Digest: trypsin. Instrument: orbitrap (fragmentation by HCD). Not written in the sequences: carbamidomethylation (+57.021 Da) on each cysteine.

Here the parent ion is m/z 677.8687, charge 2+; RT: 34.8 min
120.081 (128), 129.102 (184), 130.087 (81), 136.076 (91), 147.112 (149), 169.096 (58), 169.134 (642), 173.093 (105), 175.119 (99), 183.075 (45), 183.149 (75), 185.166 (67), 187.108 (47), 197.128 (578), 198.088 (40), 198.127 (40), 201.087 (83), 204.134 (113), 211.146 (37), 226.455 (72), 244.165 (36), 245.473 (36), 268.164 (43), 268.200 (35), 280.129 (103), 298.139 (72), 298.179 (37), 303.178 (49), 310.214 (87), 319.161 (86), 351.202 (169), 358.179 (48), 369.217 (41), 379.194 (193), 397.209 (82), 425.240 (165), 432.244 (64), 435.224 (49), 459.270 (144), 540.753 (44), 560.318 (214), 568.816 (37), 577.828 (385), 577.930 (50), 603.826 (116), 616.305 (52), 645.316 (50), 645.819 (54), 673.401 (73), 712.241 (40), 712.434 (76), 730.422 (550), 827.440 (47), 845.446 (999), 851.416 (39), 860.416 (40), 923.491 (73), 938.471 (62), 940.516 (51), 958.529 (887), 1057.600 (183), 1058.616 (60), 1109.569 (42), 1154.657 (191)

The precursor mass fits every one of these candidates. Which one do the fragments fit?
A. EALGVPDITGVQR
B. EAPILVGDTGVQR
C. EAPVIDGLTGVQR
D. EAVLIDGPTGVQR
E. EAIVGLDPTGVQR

Option: C; peptide: EAPVIDGLTGVQR. How many b and y ions does each candidate match? 8 for A, 9 for B, 14 for C, 7 for D and 7 for E.

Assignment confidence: 0.99
Interpreted peaks:
m/z 845.446: y8
m/z 958.529: y9
m/z 169.134: PV-CO internal
m/z 197.128: PV internal
m/z 730.422: y7
m/z 577.828: y11++
m/z 560.318: y5
m/z 379.194: b4-H2O
m/z 1154.657: y11
m/z 1057.600: y10
m/z 425.240: PVID internal
m/z 459.270: y4
m/z 173.093: a2
m/z 280.129: b3-H2O
m/z 175.119: y1
m/z 310.214: PVI internal
m/z 201.087: b2
m/z 397.209: b4
m/z 673.401: y6
m/z 298.139: b3
m/z 169.096: AP internal
m/z 940.516: y9-H2O
m/z 303.178: y2
m/z 827.440: y8-H2O
m/z 183.075: b2-H2O
m/z 268.164: APV internal
m/z 369.217: a4